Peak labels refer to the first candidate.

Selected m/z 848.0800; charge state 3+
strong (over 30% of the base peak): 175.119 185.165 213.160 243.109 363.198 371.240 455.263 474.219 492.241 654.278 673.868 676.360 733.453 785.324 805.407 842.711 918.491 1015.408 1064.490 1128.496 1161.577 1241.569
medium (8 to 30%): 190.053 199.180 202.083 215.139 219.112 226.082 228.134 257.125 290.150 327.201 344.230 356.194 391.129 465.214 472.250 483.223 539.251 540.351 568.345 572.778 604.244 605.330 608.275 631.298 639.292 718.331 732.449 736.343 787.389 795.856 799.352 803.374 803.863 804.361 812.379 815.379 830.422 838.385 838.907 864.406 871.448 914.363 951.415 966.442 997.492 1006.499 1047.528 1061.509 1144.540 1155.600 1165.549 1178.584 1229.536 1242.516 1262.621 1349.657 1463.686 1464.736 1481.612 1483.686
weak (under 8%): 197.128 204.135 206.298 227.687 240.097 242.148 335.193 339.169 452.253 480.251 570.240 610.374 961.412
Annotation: 175.119: y1 +R | 363.198: y3 +TS | 492.241: y4 +E | 605.330: y5 +L | 676.360: y6 +A | 805.407: y7 +E | 918.491: y8 +I | 1047.528: y9 +E | 1161.577: y10 +N | 1262.621: y11 +T | 1349.657: y12 +S | 1463.686: y13 +N | 608.275: b5 | 736.343: b6 +Q | 864.406: b7 +Q | 483.223: b8²⁺ +T | 812.379: b14²⁺ | 787.389: y7-H2O | 1144.540: y10-NH3 | 572.778: y10-NH3²⁺ | 830.422: y15-H2O²⁺ | 226.082: b2-H2O | 718.331: b6-H2O | 474.219: b8-H2O²⁺ | 1061.509: b9-NH3 | 631.298: b11-H2O²⁺ | 803.374: b14-H2O²⁺ | 803.863: b14-NH3²⁺ | 356.194: internal VQQ | 804.361: b14-NH3²⁺ isotope
Matches: {"ENQHVQQTLNSTNEIEALETSR at M+1": "fairly confident"}
Mods: none; Calculated mass: 2540.2103 Da; Explained intensity: 37%; Source protein: F-box only protein 5 (FBXO5, Q9UKT4); Measured neutral mass: 2541.218 Da (M+1 peak); Residues whose order the peaks leave open: E1-V5, T20-S21

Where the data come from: organism=Homo sapiens. Experimental condition: strain: UT-7; material: cultured cells; fraction: SCX fraction 2; method: Q Exactive, label-free. Proteins were digested with trypsin. MS/MS fragmentation: HCD.